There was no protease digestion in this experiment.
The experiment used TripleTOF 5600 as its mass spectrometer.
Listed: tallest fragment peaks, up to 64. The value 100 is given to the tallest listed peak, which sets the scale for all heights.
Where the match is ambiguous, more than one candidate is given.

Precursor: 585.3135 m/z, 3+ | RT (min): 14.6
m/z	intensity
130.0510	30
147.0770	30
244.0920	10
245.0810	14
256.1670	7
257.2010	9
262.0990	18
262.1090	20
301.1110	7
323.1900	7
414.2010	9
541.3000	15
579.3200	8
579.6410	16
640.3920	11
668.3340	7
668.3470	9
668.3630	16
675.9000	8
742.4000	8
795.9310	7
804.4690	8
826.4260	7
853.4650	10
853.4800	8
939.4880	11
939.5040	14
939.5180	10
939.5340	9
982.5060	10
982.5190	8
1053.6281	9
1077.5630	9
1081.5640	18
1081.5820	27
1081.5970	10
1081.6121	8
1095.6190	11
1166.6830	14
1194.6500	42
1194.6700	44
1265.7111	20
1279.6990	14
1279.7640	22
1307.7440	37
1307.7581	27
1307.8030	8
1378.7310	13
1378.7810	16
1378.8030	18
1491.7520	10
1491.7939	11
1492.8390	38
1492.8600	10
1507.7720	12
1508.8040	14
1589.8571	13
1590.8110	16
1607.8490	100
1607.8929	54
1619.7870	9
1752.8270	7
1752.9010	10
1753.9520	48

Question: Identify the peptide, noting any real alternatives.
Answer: VGVFQHGKVEIIANDQ
Conf.: 99%

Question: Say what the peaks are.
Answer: 147.0770 y1 | 262.0990 y2 | 256.1670 b3 | 668.3470 b6 | 853.4650 b8 | 1081.5820 b10 | 541.3000 b10²⁺ | 1194.6700 b11 | 1307.7440 b12 | 1378.7810 b13 | 1492.8390 b14 | 1607.8490 b15 | 130.0510 y1-NH3 | 244.0920 y2-H2O | 245.0810 y2-NH3 | 1589.8571 b15-H2O | 1590.8110 b15-NH3 | 795.9310 b15-NH3²⁺ | 579.3200 prec-H2O³⁺ | 579.6410 prec-NH3³⁺ | 414.2010 internal-IAND